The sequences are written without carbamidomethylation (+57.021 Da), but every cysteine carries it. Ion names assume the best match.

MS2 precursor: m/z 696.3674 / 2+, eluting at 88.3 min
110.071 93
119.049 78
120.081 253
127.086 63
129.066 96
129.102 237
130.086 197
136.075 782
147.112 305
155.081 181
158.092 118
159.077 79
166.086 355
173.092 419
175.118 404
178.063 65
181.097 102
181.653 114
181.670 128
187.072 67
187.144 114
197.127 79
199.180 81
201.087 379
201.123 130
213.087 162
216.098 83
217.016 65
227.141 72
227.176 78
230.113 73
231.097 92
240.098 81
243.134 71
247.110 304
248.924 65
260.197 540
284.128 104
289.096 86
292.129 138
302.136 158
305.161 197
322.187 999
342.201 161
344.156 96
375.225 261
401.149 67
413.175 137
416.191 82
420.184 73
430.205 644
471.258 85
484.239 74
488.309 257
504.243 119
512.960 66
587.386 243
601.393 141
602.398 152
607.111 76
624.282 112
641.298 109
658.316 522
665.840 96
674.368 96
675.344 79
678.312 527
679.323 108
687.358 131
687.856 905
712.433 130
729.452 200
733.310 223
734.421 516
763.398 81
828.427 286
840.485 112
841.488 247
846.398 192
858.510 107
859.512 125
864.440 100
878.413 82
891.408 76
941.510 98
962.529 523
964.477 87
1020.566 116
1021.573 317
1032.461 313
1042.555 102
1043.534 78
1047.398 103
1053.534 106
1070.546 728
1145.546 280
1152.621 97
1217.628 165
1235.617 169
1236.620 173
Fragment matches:
imm F 120.081
y1-NH3 158.092
y1 175.118
y2-NH3 305.161
y2 322.187
internal VLE 342.201
b4-NH3 413.175
b4 430.205
b9^2 471.258
b6-NH3 641.298
b6 658.316
prec-H2O^2 687.358
prec-NH3^2 687.856
y6 734.421
b8 828.427
b9 941.510
y8 962.529
a10 1042.555
b10-NH3 1053.534
b10 1070.546
b11 1217.628
y11 1235.617
y11 isotope 1236.620
Sequences that fit:
- RGTDIDAVLEFR (confidence 99%)
Modified residues: none
Chemical formula: C60H98N18O20
Theoretical neutral mass: 1390.7205 Da
Cleavages seen: 7 of 11
Species: Mycobacterium tuberculosis

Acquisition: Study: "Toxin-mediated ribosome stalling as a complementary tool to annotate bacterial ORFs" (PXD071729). Source species: Mycobacterium tuberculosis H37Rv. Protease used: trypsin. Instrument | Orbitrap Eclipse.